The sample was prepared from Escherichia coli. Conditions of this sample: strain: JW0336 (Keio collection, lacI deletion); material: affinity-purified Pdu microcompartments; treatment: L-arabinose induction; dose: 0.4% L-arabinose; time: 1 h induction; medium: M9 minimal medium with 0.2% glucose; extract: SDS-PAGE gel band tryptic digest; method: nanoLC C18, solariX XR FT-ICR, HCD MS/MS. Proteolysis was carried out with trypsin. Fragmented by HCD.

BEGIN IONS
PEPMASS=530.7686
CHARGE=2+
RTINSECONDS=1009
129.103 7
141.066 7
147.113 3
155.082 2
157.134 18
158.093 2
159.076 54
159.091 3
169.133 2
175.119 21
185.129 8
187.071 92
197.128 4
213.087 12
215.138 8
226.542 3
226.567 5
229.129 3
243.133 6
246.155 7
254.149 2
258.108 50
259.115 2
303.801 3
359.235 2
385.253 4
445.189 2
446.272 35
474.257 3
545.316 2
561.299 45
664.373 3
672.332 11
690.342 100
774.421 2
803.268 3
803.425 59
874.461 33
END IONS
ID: DAALEDSIAR (almost certain)
Modified residues: none
Mass error: +2.8 ppm
Intensity explained: 88%
Bonds covered: 7 of 9
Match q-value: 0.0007
Protein match: Ribosomal protein S12 methylthiotransferase accessory factor YcaO (ycaO, P75838)
Observed mass: 1059.523 Da
Stretches of unproven order: D1-A2, S7-I8
Identified fragments: int. AL-CO at 157.134 | y1-NH3 at 158.093 | a2 at 159.076 | y1 at 175.119 | int. AL at 185.129 | b2 at 187.071 | int. LE-CO at 215.138 | y2-NH3 at 229.129 | int. LE at 243.133 | y2 at 246.155 | b3 at 258.108 | int. LEDS at 445.189 | y4 at 446.272 | y5 at 561.299 | y6-H2O at 672.332 | y6 at 690.342 | y7 at 803.425 | y8 at 874.461